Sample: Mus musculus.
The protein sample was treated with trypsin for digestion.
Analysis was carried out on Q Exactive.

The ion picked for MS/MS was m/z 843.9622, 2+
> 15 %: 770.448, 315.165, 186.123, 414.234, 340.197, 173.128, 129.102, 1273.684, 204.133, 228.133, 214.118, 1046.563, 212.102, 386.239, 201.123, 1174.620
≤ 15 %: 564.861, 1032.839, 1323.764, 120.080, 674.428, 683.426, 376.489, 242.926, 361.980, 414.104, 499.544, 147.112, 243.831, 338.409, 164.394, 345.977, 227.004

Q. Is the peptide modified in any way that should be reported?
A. No.

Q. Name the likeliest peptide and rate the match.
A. TVNVVQFEPNKGAVGK
Probability correct: 99%

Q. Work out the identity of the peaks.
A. 120.080 is imm. F, 129.102 is y1-H2O+, 147.112 is y1+, 173.128 is a2+, 186.123 is y2-H2O+, 201.123 is b2+, 204.133 is y2+, 212.102 is int. PN, 214.118 is int. VN, 228.133 is int. VQ, 315.165 is b3+, 340.197 is int. PNK, 386.239 is a4+, 414.234 is b4+, 770.448 is y8+, 1046.563 is y10+, 1174.620 is y11+, 1273.684 is y12+

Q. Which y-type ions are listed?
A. y1, y2, y8, y10, y11 and y12.

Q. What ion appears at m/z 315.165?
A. At m/z 315.165: b3+, corresponding to the first 3 residues (TVN), charge 1+.